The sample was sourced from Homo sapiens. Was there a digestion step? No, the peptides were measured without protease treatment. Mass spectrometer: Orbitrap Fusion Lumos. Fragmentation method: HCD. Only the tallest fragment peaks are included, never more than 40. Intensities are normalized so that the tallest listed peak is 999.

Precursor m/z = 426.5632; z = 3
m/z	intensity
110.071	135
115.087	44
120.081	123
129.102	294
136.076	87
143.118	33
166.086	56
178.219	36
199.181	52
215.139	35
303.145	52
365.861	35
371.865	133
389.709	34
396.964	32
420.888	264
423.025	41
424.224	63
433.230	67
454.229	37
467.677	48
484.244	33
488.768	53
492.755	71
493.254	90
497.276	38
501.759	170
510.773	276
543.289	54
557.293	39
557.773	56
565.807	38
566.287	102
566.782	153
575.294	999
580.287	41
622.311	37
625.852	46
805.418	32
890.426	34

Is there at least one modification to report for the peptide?
The answer is no.

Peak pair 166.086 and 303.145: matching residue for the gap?
The observed gap, 137.059, agrees with the residue mass of histidine (H), 137.059.

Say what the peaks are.
166.086 (y1) | 303.145 (y2) | 622.311 (y4) | 389.709 (y5(2+)) | 454.229 (y6(2+)) | 510.773 (y7(2+)) | 575.294 (y8(2+)) | 890.426 (y6-NH3) | 566.287 (y8-H2O(2+)) | 566.782 (y8-NH3(2+)) | 420.888 (precursor-NH3(3+)) | 110.071 (H immonium) | 120.081 (F immonium) | 136.076 (Y immonium)

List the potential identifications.
KELERYRHF (high, 99%)

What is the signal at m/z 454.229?
m/z 454.229 is labelled y6(2+), which refers to the last 6 residues (ERYRHF), charge 2+.

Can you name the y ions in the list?
y1, y2, y4, y5, y6, y7 and y8.

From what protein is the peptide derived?
Filamin A-interacting protein 1-like (FILIP1L, Q4L180), residues 769 to 777.

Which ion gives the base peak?
The peak at m/z 575.294 is y8(2+): the last 8 residues (ELERYRHF), charge 2+.